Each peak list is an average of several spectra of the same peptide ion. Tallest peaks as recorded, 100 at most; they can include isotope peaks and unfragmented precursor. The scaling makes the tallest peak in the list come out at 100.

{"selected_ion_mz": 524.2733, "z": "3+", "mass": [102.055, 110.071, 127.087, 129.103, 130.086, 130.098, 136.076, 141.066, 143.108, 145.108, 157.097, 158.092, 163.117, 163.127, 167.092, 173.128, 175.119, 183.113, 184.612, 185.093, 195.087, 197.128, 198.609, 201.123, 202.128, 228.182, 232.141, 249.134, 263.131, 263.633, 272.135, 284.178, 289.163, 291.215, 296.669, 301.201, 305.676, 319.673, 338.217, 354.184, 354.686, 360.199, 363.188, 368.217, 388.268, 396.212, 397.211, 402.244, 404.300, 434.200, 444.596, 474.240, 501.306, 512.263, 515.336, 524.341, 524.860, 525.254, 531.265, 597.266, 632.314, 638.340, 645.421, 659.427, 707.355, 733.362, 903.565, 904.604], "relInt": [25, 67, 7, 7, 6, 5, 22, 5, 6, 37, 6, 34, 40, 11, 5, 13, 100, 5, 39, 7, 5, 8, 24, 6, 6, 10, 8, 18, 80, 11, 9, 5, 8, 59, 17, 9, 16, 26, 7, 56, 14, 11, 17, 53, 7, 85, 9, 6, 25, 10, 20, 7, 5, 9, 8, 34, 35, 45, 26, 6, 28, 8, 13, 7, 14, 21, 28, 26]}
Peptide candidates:
  (+144.10)-GGHELSLTTGNAGGR - 99%
Mods: an iTRAQ 4-plex tag on the N-terminus
Calculated monoisotopic mass: 1569.7981 Da
Matched intensity: 57%
Protein match: Superoxide dismutase [Cu-Zn] 2, chloroplastic (CSD2, O78310)
Position in protein: 191-205
Species: Arabidopsis thaliana
Order not fixed by the main ion series: G1-H3
Labelled peaks:
- 175.12: y(1)
- 396.21: b(3)
- 263.13: b(4)^2+
- 110.07: immonium H
- 354.18: b(6)-H2O^2+
- 368.22: a(3)
- 145.11: intact tag
- 158.09: y(1)-NH3
- 632.31: y(7)
- 531.27: y(6)
- 319.67: b(5)^2+
- 102.06: immonium E
- 198.61: b(3)^2+
- 733.36: y(8)
- 363.19: b(6)^2+
- 707.36: b(6)-H2O
- 354.69: b(6)-H2O^2+ isotope
- 173.13: int. LS-CO
- 360.20: y(4)
- 263.63: b(4)^2+ isotope
- 272.14: y(3)-NH3
- 397.21: b(3) isotope
- 289.16: y(3)
- 638.34: b(5)
- 232.14: y(2)
- 474.24: y(5)
- 201.12: int. LS
- 195.09: int. GH
- 167.09: int. GH-CO
- 183.11: int. LS-H2O

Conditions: Taxonomy: Arabidopsis thaliana. Fragmentation was done with HCD.